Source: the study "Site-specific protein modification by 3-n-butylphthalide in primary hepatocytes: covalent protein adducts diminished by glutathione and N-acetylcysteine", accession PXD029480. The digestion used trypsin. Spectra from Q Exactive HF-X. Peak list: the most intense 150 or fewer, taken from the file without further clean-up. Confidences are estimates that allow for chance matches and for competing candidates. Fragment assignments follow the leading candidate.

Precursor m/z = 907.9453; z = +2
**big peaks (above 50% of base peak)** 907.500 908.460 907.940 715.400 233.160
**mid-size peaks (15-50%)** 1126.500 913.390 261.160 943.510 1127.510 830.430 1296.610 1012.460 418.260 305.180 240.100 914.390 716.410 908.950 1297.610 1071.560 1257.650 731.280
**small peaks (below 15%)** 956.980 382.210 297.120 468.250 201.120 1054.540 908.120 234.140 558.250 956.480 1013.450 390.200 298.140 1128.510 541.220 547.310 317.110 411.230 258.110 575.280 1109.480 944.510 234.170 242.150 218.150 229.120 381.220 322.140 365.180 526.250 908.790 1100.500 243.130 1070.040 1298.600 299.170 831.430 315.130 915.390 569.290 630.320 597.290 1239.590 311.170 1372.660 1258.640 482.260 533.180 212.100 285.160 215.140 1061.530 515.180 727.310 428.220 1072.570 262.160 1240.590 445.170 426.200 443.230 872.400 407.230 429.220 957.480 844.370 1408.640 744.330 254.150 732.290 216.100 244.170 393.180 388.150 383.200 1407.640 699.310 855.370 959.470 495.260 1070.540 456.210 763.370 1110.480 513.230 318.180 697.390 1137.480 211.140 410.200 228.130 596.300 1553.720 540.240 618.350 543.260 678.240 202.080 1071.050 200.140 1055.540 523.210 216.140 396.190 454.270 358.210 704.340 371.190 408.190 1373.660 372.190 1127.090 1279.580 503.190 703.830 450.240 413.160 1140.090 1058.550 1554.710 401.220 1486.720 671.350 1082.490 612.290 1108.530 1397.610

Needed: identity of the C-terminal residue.
K = lysine.

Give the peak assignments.
216.100 internal GAS; 242.150 b3+; 298.140 internal PAE; 305.180 y3+; 311.170 b4-H2O+; 317.110 internal SND; 418.260 y4+; 426.200 b5-NH3+; 443.230 b5+; 482.260 internal PAELA; 503.190 internal SNDW; 540.240 b6-H2O+; 541.220 b6-NH3+; 543.260 internal DWQL; 547.310 y5+; 558.250 b6+; 569.290 internal PAELAS; 618.350 y6+; 697.390 y7-H2O+; 715.400 y7+; 716.410 y7+ iso1; 727.310 b7-NH3+; 744.330 b7+; 830.430 y8+; 831.430 y8+ iso1; 855.370 b8-NH3+; 872.400 b8+; 943.510 y9+; 944.510 y9+ iso1; 1054.540 y10-NH3+; 1055.540 y10-NH3+ iso1; 1071.560 y10+; 1072.570 y10+ iso1; 1082.490 b10-H2O+; 1100.500 b10+; 1257.650 y11+; 1372.660 y12+; 1373.660 y12+ iso1; 1397.610 b13+; 1486.720 y13+

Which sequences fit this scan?
LGASNDWQLDPAELASK (highly likely)

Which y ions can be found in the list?
y3, y4, y5, y6, y7, y8, y9, y10, y11, y12 and y13.

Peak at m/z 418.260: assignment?
For m/z 418.260, the assignment is y4+: the last 4 residues (LASK), charge 1+.

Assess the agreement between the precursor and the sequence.
Theoretical m/z 907.9496; mass error -4.7 ppm.